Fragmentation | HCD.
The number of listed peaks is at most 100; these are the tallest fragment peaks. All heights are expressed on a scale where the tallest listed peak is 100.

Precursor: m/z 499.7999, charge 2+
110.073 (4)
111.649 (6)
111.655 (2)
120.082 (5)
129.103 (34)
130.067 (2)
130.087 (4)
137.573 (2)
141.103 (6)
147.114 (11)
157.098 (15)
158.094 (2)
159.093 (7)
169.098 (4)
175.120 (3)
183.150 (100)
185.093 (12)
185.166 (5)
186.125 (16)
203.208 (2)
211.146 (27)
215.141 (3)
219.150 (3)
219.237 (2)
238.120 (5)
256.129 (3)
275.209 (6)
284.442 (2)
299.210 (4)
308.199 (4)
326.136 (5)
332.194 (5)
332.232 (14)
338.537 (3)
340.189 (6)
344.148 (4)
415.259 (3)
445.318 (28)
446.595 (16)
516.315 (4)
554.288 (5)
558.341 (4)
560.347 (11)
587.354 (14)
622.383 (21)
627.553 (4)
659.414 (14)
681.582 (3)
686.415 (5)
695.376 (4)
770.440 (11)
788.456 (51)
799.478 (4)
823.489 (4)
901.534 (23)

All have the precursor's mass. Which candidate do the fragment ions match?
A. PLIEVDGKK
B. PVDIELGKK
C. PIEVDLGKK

Answer: C

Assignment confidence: 0.99
Assigned peaks:
183.150: a2
788.456: y7
129.103: y1-H2O
445.318: y4
211.146: b2
901.534: y8
186.125: int. GK
659.414: y6
332.232: y3
560.347: y5
147.114: y1
770.440: y7-H2O
275.209: y2
340.189: b3
554.288: b5
326.136: int. EVD-H2O
344.148: int. EVD
130.087: y1-NH3
299.210: int. LGK